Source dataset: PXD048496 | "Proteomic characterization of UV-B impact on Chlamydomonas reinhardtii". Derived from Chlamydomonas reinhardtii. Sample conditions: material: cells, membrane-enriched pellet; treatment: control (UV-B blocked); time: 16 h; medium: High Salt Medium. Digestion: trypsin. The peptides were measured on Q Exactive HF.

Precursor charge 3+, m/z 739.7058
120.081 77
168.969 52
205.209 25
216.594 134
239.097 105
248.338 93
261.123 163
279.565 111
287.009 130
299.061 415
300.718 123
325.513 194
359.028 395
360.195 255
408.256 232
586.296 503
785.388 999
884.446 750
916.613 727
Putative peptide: M[Oxidation]LVPMVDVVFADVAQPDQAR
Confidence: strong
Other possibilities: none close
Mods: oxidation on M1 | Organism: Chlamydomonas reinhardtii | Precursor neutral mass: 2216.096 Da | Order not fixed by the main ion series: M1-L2, P4-D12, A14-Q15, P16-R20
Peaks accounted for: y7 (785.388); y8 (884.446); y5 (586.296); b3 (360.195); b2 (261.123); imm F (120.081)